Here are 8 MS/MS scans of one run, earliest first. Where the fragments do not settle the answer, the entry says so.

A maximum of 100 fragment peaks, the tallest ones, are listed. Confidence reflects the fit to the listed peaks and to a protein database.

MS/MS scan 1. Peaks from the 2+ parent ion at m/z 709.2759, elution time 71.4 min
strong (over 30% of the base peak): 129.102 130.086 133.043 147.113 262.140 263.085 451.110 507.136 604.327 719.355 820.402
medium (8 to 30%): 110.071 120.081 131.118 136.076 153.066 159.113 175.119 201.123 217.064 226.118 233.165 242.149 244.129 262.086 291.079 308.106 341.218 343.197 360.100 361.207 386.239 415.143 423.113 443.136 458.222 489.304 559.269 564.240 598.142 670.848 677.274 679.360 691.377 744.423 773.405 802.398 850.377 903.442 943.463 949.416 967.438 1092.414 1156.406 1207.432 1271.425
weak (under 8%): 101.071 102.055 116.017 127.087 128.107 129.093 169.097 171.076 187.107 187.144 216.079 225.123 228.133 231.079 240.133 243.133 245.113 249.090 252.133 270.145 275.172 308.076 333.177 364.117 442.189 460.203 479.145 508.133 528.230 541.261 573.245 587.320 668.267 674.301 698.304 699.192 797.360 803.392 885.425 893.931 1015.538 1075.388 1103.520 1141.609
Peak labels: y1 +K (147.11) | y2 +D (262.14) | y3 +V (361.21) | y4 +K (489.30) | y5 +D (604.33) | y6 +D (719.36) | y7 +T (820.40) | y8 +M[Oxidation] (967.44) | y9++ +C[Carbamidomethyl] (564.24) | b2 +C[Pyro-carbamidomethyl]F (291.08) | b3 +C[Carbamidomethyl] (451.11) | b4 +M[Oxidation] (598.14) | b5 +T (699.19) | b9 (1156.41) | b10 +D (1271.43) | y1-H2O (129.10) | y1-NH3 (130.09) | y2-H2O (244.13) | y2-NH3 (245.11) | y3-H2O (343.20) | y7-H2O (802.40) | y8-CH4SO (903.44) | b9-CH4SO (1092.41) | b10-CH4SO (1207.43) | a1 (116.02) | a2 (263.09) | a3 (423.11) | p-CH4SO++ (677.27) | internal M[Oxidation]T-H2O (231.08) | internal M[Oxidation]T (249.09) | internal FC[Carbamidomethyl] (308.11) | internal M[Oxidation]TD (364.12) | internal DDKV (458.22) | internal TDDK (460.20) | internal M[Oxidation]TDD (479.15) | Imm-F (120.08) | Imm-C(cam) (133.04)
Possible sequences:
1. C[Pyro-carbamidomethyl]FC[Carbamidomethyl]M[Oxidation]TDDKVDK (more likely than not, 75%)
2. none of these (less likely, 25%)

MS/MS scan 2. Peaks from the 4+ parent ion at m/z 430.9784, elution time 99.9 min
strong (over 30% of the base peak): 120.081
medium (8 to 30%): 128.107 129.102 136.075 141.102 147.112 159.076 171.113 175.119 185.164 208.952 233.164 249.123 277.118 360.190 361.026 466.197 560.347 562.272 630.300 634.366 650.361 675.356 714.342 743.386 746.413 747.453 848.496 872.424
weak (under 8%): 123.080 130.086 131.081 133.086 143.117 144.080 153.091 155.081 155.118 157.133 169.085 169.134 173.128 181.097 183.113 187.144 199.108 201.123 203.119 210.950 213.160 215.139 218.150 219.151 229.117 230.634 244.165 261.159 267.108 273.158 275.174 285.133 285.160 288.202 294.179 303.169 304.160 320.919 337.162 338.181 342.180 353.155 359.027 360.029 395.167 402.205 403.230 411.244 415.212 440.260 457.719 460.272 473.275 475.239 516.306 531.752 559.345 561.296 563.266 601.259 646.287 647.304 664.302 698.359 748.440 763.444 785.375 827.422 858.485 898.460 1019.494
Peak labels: y1 +R (175.12) | y2 +Y (338.18) | y3 +H (475.24) | y4 +S (562.27) | y5 +L (675.36) | b2 +FL (261.16) | a2 (233.16) | Imm-F (120.08) | Imm-Y (136.08)
Possible sequences:
1. FLDRAEELALSHYR as its M+1 isotope (more likely than not, 65%)
2. none of these (less likely, 35%)

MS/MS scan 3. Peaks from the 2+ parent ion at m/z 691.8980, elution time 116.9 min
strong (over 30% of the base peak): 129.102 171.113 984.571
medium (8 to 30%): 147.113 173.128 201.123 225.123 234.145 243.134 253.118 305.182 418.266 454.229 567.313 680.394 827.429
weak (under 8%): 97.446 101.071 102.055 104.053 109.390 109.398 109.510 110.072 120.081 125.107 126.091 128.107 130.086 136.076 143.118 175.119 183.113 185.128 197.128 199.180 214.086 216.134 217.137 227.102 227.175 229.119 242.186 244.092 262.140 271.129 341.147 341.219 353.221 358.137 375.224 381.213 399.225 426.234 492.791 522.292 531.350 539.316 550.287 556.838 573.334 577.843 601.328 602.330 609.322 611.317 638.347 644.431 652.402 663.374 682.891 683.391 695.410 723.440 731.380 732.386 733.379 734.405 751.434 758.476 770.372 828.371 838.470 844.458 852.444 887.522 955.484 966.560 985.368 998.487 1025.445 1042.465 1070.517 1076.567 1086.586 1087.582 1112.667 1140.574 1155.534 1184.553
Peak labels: y1 +K (147.11) | y2 +S (234.15) | y3 +A (305.18) | y4 +L (418.27) | y5 +L (531.35) | y6 +L (644.43) | y7 +N (758.48) | y8 +E (887.52) | y9 +P (984.57) | y9++ (492.79) | y10 +K (1112.67) | y10++ (556.84) | b2 +[Acetyl]-DL (271.13) | b3 +K (399.23) | b7 (852.44) | y1-H2O (129.10) | y1-NH3 (130.09) | y2-H2O (216.13) | y9-H2O (966.56) | b2-H2O (253.12) | b3-H2O (381.21) | a2 (243.13) | p-H2O++ (682.89) | p-NH3++ (683.39) | internal PEN (341.15) | internal NLL (341.22) | internal PENL (454.23) | internal PENLL (567.31) | internal PENLLL (680.39) | Imm-E (102.06)
Possible sequences:
1. [Acetyl]-DLKPENLLLASK (more likely than not, 80%)
2. none of these (less likely, 20%)

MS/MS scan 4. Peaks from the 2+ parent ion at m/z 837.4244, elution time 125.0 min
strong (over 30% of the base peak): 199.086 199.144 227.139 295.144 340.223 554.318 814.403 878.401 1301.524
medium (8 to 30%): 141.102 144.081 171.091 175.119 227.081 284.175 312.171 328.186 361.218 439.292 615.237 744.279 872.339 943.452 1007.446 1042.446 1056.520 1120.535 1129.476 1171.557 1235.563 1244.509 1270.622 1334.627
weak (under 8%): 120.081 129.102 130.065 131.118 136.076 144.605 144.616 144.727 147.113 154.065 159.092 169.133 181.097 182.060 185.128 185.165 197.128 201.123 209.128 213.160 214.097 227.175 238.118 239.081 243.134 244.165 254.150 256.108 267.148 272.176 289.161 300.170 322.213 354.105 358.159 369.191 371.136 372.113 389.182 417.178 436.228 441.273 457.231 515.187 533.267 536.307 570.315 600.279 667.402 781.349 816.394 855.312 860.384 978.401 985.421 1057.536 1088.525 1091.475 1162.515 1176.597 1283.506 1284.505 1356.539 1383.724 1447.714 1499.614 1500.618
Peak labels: y1 +R (175.12) | y3 +SV (361.22) | y7 (781.35) | y8 +P (878.40) | y9 +E (1007.45) | y10 +L (1120.54) | y11 +D (1235.56) | y12 +V (1334.63) | y13 +L (1447.71) | b2 +[Acetyl]-AI (227.14) | b3 +L (340.22) | b4 +V (439.29) | b5 +D (554.32) | b6 +L (667.40) | y8-CH4SO (814.40) | y9-CH4SO (943.45) | y11-CH4SO (1171.56) | y12-CH4SO (1270.62) | b2-H2O (209.13) | b3-H2O (322.21) | b5-H2O (536.31) | a2 (199.14) | internal LVD (328.19) | internal DLE (358.16) | internal ILVD (441.27) | internal VDLE (457.23)
Possible sequences:
1. [Acetyl]-AILVDLEPGTM[Oxidation]DSVR (highly likely, 85%)
2. none of these (less likely, 15%)
Molecular formula: C71H120N18O26S

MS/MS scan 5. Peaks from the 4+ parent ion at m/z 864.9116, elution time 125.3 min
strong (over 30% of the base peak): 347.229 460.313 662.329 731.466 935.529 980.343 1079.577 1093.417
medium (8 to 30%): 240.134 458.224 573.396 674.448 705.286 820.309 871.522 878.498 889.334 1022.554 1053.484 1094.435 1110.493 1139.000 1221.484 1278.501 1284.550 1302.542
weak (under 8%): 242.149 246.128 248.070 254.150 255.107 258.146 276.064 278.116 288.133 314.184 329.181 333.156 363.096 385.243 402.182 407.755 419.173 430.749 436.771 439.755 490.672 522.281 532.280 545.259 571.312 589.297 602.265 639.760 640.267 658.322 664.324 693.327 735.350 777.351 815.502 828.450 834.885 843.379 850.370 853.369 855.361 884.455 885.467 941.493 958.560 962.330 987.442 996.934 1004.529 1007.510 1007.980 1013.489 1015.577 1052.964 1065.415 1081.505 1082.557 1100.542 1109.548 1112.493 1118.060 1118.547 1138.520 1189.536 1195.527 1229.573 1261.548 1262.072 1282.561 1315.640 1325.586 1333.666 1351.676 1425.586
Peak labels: y3 +ISK (347.23) | y4 +L (460.31) | y5 +L (573.40) | y6 +T (674.45) | y7 +G (731.47) | y8 +M[Oxidation] (878.50) | y8++ (439.76) | y9 +G (935.53) | y10 +S (1022.55) | y11 +G (1079.58) | y15 (1351.68) | y23++ (1118.55) | b2 +KE (258.15) | b3 +A (329.18) | b4 +E (458.22) | b5 +S (545.26) | b6 +C[Carbamidomethyl] (705.29) | b7 +D (820.31) | b8 +C[Carbamidomethyl] (980.34) | b8++ (490.67) | b9 +L (1093.42) | b10 +Q (1221.48) | b11 +G (1278.50) | b11++ (639.76) | b12 +F (1425.59) | b17++ (996.93) | b18++ +L (1053.48) | b20++ +GG (1110.49) | b21++ +G (1139.00) | b22++ +T (1189.54) | b24++ +GS (1261.55) | y8-CH4SO++ (407.76) | y8-H2O++ (430.75) | y9-CH4SO (871.52) | y10-CH4SO (958.56) | y10-H2O (1004.53) | y11-CH4SO (1015.58) | y15-H2O (1333.67) | y21-H2O++ (1007.51) | y23-H2O++ (1109.55) | b2-H2O (240.13) | b8-H2O (962.33) | internal LQ (242.15) | internal SC[Carbamidomethyl] (248.07) | internal C[Carbamidomethyl]D (276.06) | internal QGF (333.16) | internal SC[Carbamidomethyl]D (363.10) | internal GTLL (385.24) | internal C[Carbamidomethyl]LQ (402.18) | b11++ M+1 (640.27)
Possible sequences:
1. KEAESC[Carbamidomethyl]DC[Carbamidomethyl]LQGFQ[Deamidated]LTHSLGGGTGSGM[Oxidation]GTLLISK (about even, 50%)
2. KEAESC[Carbamidomethyl]DC[Carbamidomethyl]LQGFQLTHSLGGGTGSGM[Oxidation]GTLLISK as its M+1 isotope (about even, 40%)
The extra dalton could be deamidation or an isotope peak.

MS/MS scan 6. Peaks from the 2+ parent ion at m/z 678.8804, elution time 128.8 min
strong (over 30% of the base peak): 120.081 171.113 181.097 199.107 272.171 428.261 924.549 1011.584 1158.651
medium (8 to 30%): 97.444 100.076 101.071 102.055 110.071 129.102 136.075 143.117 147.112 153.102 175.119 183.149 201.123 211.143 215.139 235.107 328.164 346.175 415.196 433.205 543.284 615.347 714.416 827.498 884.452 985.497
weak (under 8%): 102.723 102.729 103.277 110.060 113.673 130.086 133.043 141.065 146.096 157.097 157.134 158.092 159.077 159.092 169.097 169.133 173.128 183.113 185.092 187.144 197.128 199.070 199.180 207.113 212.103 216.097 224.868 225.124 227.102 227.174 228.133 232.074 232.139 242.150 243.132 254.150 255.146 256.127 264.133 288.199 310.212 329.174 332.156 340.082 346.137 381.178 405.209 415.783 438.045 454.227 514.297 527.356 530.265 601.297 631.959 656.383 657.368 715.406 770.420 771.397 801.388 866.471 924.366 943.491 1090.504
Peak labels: y1 +R (175.12) | y2 +P (272.17) | y4 +LE (514.30) | y5 +T (615.35) | y6 +V (714.42) | y7 +I (827.50) | y8 +P (924.55) | y9 +S (1011.58) | y10 +F (1158.65) | b2 +[Delta:H(2)C(2)]-AT (199.11) | b3 +F (346.18) | b4 +S (433.21) | b5 +P (530.27) | y1-NH3 (158.09) | y2-NH3 (255.15) | b2-H2O (181.10) | b3-H2O (328.16) | b4-H2O (415.20) | a2 (171.11) | internal SP-CO (157.10) | internal VT-CO (173.13) | internal VT-H2O (183.11) | internal PI-CO (183.15) | internal SP (185.09) | internal TL-CO (187.14) | internal TL-H2O (197.13) | internal VT (201.12) | internal FS-CO (207.11) | internal PI (211.14) | internal TL (215.14) | internal LE-H2O (225.12) | internal EP (227.10) | internal FS (235.11) | internal LE (243.13) | internal PIV (310.21) | Imm-E (102.06) | Imm-F (120.08)
Possible sequences:
1. [Delta:H(2)C(2)]-ATFSPIVTLEPR (highly likely, 85%)
2. none of these (less likely, 15%)

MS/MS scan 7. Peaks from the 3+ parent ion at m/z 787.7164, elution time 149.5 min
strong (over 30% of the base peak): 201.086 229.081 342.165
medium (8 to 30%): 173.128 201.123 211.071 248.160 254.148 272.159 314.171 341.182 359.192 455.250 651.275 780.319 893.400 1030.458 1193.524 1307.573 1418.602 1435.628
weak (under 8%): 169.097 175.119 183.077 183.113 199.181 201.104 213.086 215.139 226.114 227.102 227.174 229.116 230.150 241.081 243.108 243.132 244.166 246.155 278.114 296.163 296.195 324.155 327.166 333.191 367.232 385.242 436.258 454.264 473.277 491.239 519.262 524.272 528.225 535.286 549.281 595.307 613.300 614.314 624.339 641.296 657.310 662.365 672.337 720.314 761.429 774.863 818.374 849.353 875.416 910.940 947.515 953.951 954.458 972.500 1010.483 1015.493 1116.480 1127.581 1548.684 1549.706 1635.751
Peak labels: y2 +TK (248.16) | y4 +NE (491.24) | y5 +C[Carbamidomethyl] (651.28) | y6 +E (780.32) | y7 +L (893.40) | y8 +H (1030.46) | y9 +Y (1193.52) | y10 +N (1307.57) | y11 +Q (1435.63) | y12++ +I (774.86) | y13 +S (1635.75) | y13++ (818.37) | y16++ +SAL (953.95) | y17++ +L (1010.48) | b2 +[Acetyl]-DA (229.08) | b3 +L (342.17) | b4 +L (455.25) | y2-H2O (230.15) | y3-H2O (359.19) | y11-NH3 (1418.60) | b2-H2O (211.07) | b3-H2O (324.16) | b5-H2O (524.27) | b6-H2O (595.31) | a2 (201.09) | a3 (314.17) | internal LS-CO (173.13) | internal LS-H2O (183.11) | internal LL-CO (199.18) | internal LS (201.12) | internal LE-CO (215.14) | internal LL (227.17) | internal QN (243.11) | internal LE (243.13) | internal LSA-H2O (254.15) | internal LSA (272.16) | internal NY (278.11) | internal ALLS (385.24) | y16++ M+1 (954.46)
Possible sequences:
1. [Acetyl]-DALLSALSIQNYHLEC[Carbamidomethyl]NETK (highly likely, 85%)
2. none of these (less likely, 15%)
Molecular formula: C101H161N27O36S

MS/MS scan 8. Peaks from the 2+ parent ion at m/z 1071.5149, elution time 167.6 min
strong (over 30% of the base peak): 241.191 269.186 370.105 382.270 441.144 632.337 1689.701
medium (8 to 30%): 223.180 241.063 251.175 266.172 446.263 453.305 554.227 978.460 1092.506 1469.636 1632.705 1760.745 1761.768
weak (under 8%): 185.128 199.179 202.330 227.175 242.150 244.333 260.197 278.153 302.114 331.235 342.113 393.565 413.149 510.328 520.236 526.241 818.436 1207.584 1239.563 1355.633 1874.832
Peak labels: y2 +LK (260.20) | y3 +A (331.24) | y4 +D (446.26) | y5 +W (632.34) | y7 +SV (818.44) | y8 +C[Carbamidomethyl] (978.46) | y9 +N (1092.51) | y10 +F (1239.56) | y12 +DD (1469.64) | y13 +Y (1632.71) | y14 +G (1689.70) | y15 +A (1760.75) | b2 +[Acetyl]-LL (269.19) | b3 +L (382.27) | b4 +A (453.31) | b5 +G (510.33) | b2-H2O (251.18) | a2 (241.19) | internal LA (185.13) | internal LL-CO (199.18) | internal LL (227.18) | internal LAG (242.15) | internal WD (302.11)
Possible sequences:
1. [Acetyl]-LLLAGYDDFNC[Carbamidomethyl]SVWDALK (highly likely, 85%)
2. none of these (less likely, 15%)
Molecular formula: C98H144N22O30S

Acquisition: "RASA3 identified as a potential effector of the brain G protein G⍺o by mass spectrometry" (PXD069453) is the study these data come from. Taxonomy: Mus musculus. The protease used was trypsin. How were the spectra acquired? On Q Exactive Plus, using HCD.